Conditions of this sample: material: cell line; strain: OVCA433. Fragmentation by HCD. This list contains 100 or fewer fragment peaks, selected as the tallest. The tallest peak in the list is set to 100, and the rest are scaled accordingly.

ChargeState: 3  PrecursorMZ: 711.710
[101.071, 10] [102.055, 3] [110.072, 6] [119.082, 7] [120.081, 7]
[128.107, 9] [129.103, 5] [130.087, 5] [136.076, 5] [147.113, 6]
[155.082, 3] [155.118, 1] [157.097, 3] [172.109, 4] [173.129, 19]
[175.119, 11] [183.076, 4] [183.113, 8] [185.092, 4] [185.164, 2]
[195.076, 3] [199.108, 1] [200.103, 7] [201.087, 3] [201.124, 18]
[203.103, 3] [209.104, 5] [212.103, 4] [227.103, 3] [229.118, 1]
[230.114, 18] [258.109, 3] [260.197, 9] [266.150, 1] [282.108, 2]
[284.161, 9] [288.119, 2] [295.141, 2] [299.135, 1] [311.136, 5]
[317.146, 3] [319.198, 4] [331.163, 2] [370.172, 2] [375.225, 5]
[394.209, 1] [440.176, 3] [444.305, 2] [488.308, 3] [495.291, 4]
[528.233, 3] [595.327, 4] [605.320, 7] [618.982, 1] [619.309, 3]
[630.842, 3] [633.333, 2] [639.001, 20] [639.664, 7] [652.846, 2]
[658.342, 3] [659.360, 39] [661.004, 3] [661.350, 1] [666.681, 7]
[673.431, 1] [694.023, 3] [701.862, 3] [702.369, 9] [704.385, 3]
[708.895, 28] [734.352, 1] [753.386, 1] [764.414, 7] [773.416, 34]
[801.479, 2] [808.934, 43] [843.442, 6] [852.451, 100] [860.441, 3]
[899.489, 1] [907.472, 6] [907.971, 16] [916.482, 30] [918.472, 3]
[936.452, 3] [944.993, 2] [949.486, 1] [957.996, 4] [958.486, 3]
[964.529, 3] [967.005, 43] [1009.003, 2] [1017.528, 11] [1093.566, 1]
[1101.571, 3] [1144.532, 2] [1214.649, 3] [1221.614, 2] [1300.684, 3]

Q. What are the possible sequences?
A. {"VTTQSAEVGAAETTLTELRR": "99%"}

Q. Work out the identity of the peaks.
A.
m/z 175.119: y1+
m/z 444.305: y3+
m/z 495.291: y8++
m/z 595.327: y10++
m/z 659.360: y12++
m/z 708.895: y13++
m/z 773.416: y14++
m/z 808.934: y15++
m/z 852.451: y16++
m/z 916.482: y17++
m/z 967.005: y18++
m/z 1017.528: y19++
m/z 201.124: b2+
m/z 1300.684: y12-NH3+
m/z 764.414: y14-H2O++
m/z 843.442: y16-H2O++
m/z 907.472: y17-H2O++
m/z 907.971: y17-NH3++
m/z 957.996: y18-H2O++
m/z 958.486: y18-NH3++
m/z 183.113: b2-H2O+
m/z 284.161: b3-H2O+
m/z 173.129: a2+
m/z 129.103: internal VG-CO
m/z 157.097: internal VG
m/z 183.076: internal AE-H2O
m/z 185.092: internal TT-H2O
m/z 200.103: internal GAA
m/z 201.087: internal AE
m/z 203.103: internal TT
m/z 212.103: internal TQ-H2O
m/z 229.118: internal EV
m/z 230.114: internal TQ
m/z 288.119: internal SAE
m/z 299.135: internal TQS-H2O
m/z 317.146: internal TQS
m/z 331.163: internal TTQ
m/z 101.071: Imm-Q
m/z 102.055: Imm-E

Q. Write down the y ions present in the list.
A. y1, y3, y8, y10, y12, y13, y14, y15, y16, y17, y18 and y19.

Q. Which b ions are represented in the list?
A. b2.

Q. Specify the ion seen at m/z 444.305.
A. The annotation at m/z 444.305 is y3+, which stands for the last 3 residues (LRR), charge 1+.